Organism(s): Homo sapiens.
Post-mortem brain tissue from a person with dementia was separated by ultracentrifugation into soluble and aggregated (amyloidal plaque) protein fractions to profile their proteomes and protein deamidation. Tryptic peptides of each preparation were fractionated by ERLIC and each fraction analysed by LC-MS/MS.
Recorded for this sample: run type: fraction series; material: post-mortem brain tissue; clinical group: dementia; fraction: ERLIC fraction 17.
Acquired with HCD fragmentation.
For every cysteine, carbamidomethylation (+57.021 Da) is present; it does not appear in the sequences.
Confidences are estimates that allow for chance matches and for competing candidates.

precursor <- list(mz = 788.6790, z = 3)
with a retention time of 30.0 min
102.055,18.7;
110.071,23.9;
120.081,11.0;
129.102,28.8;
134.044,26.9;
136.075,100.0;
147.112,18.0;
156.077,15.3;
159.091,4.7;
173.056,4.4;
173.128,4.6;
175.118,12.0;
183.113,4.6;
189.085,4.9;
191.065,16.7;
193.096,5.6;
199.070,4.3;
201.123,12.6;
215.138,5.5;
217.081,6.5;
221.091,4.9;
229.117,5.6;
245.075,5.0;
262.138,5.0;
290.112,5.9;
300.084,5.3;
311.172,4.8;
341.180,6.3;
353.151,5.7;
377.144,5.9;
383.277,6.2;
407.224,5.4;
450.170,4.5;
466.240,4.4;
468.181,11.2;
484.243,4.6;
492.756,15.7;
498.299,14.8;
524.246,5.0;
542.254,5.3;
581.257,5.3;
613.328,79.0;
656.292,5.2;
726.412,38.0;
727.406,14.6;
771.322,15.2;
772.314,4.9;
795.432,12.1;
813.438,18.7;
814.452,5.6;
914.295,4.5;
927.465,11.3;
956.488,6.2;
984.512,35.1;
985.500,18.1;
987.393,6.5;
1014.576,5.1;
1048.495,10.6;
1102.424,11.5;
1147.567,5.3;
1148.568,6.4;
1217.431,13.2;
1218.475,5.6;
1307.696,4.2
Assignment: RLLDDISNGYDDSEDGGHTLGD, 0.99
PTMs: none; Mass error: +0.1 ppm; Share of listed intensity explained: 68%; From protein: Microtubule-associated protein 1B (MAP1B, P46821); Position in protein: 1982-2003; Taxon: Homo sapiens; Residues whose order the peaks leave open: R1-L3, N8-G9, S13-E14, H18-L20
Assignments: y1 at 134.044, y2 at 191.065, y5 at 542.254, y7 at 656.292, y8 at 771.322, y10 at 987.393, y11 at 1102.424, b3 at 383.277, b4 at 498.299, b5 at 613.328, b6 at 726.412, b7 at 813.438, b7++ at 407.224, b9 at 984.512, b9++ at 492.756, b10 at 1147.567, y2-H2O at 173.056, y5-H2O at 524.246, b7-H2O at 795.432, b9-NH3++ at 484.243, IS-CO internal at 173.128, IS-H2O internal at 183.113, SE-CO internal at 189.085, GY-CO internal at 193.096, SE-H2O internal at 199.070, IS internal at 201.123, TL internal at 215.138, SE internal at 217.081, GY internal at 221.091, LD internal at 229.117, ED internal at 245.075, E immonium at 102.055, H immonium at 110.071, Y immonium at 136.075, b10 isotope at 1148.568